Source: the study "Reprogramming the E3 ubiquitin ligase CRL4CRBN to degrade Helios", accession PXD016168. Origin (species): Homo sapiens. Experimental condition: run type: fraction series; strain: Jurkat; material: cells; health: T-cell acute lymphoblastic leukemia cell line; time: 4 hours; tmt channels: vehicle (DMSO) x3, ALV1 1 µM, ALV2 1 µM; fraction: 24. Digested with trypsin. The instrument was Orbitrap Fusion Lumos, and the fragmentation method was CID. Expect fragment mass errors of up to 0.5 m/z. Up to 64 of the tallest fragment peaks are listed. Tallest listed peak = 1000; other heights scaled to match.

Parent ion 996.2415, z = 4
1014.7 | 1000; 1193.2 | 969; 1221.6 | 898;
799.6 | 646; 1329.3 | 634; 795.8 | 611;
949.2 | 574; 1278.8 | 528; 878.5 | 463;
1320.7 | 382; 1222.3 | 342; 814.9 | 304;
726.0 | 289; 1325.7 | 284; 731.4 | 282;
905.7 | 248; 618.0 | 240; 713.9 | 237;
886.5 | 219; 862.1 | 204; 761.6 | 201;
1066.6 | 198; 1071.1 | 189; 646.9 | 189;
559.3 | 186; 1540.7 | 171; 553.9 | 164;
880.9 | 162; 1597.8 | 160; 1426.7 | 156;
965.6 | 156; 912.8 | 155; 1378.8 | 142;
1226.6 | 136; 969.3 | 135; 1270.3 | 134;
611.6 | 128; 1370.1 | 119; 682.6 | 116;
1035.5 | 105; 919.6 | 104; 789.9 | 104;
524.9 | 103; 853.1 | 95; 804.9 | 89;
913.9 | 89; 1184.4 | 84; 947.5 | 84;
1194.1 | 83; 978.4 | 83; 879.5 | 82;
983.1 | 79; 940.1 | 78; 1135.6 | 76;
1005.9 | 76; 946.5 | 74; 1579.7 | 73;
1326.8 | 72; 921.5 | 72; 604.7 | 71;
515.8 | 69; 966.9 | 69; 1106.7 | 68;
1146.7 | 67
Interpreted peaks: 553.9 is y_6^2+ | 611.6 is y_7^2+ | 646.9 is y_8^2+ | 682.6 is y_9^2+ | 726.0 is y_10^2+ | 731.4 is b_5 | 761.6 is y_11^2+ | 795.8 is y_19^3+ | 799.6 is b_13^2+ | 804.9 is y_12^2+ | 814.9 is y_20^3+ | 853.1 is y_21^3+ or y_13-H2O^2+ | 862.1 is y_13^2+ | 878.5 is b_6 | 879.5 is b_6 M+1 | 886.5 is y_22^3+ | 905.7 is y_14^2+ | 919.6 is y_23^3+ | 921.5 is b_15^2+ | 947.5 is b_7-H2O | 949.2 is y_15^2+ | 965.6 is b_7 | 1014.7 is y_16^2+ | 1066.6 is b_8 | 1071.1 is y_17^2+ | 1106.7 is y_6 | 1135.6 is y_18-H2O^2+ | 1193.2 is y_19^2+ | 1221.6 is y_7 or y_20^2+ | 1226.6 is b_9 | 1278.8 is y_21^2+ | 1325.7 is b_10 | 1326.8 is b_10 M+1 | 1329.3 is y_22^2+ | 1378.8 is y_23^2+ | 1426.7 is b_11 | 1540.7 is b_12 | 1579.7 is b_13-H2O | 1597.8 is b_13
Proposed peptides:
1. [TMT6plex]-GSDELFSTC[Carbamidomethyl]VTNGPFIMSSNSASAAN[Deamidated]GNDSK[TMT6plex]K[TMT6plex] [good]
PTMs: a TMT 6/10/11-plex tag on the N-terminus, carbamidomethylation on C9, deamidation on N26, a TMT 6/10/11-plex tag on K31 and a TMT 6/10/11-plex tag on K32; Formula: C159[13C]12H272N41[15N]3O60S2; Calculated mass: 3980.9340 Da; Error: +0.7 ppm; Share of listed intensity explained: 77%; Bond coverage: 21 of 31; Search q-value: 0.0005